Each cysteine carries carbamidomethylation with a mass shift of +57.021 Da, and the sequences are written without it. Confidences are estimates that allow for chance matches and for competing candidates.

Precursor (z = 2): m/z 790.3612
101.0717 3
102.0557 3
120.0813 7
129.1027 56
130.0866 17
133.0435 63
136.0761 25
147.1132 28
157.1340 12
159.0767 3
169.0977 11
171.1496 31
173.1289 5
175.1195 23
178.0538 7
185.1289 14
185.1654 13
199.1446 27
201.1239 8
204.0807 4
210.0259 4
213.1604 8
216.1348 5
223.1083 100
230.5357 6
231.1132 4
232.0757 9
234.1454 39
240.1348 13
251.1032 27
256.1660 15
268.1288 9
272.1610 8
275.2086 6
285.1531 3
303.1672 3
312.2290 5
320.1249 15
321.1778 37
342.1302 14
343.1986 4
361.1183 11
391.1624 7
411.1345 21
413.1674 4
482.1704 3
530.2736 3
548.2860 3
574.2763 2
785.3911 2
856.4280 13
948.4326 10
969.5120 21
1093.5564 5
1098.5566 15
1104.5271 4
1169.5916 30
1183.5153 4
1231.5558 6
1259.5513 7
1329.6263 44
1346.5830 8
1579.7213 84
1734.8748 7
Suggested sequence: SYCAEIAHNVSSKN, probability 0.75
Assignments:
102.06 immonium E
133.04 immonium C(cam)
136.08 immonium Y
223.11 a2
251.10 b2
303.17 int SSK
361.12 int CAE
411.13 b3
482.17 b4
785.39 y7
856.43 y8
969.51 y9
1098.56 y10
1169.59 y11
1329.63 y12
1579.72 p

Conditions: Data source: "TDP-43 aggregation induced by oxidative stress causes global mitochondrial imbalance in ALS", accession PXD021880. The sample material stems from Mus musculus. Protein digestion was performed with trypsin. Data acquired on Q Exactive HF. Note that fragments of known charge are reported as if singly charged.